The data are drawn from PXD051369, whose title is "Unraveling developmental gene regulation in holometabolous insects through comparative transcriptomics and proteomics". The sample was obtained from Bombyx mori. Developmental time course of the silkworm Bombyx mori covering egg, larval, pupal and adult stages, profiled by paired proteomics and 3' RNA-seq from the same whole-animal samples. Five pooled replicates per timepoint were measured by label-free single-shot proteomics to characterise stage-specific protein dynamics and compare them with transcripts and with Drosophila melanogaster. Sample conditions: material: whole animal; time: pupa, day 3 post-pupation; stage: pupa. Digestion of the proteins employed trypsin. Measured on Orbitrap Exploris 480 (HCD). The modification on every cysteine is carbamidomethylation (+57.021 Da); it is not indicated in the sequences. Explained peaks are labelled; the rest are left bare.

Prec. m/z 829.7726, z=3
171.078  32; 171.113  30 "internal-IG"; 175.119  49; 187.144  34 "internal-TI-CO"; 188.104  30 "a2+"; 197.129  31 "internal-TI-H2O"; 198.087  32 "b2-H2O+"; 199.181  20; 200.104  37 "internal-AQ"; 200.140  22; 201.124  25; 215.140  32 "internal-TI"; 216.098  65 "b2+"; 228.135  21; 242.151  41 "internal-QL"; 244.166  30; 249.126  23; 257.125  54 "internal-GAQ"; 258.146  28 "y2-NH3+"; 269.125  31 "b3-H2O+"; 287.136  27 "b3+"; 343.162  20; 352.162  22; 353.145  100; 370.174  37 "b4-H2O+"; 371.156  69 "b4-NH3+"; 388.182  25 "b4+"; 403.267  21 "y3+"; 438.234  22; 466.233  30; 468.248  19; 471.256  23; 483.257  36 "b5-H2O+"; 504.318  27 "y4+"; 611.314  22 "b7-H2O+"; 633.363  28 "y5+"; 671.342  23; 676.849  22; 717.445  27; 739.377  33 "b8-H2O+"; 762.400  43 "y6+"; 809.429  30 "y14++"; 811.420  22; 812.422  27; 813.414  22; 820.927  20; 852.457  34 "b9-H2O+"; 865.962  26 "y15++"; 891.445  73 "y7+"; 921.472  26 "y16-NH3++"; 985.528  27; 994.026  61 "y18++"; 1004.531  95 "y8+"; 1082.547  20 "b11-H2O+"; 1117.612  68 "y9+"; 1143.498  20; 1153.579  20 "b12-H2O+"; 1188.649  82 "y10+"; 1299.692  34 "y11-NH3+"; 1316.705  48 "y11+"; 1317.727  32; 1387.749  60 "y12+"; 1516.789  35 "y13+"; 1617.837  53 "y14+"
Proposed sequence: QSATIGAQLTEAQALLEEETKQK - 99%
Mods: none
Error: +3.8 ppm
Explained intensity: 69%
Bond coverage: 17 of 22
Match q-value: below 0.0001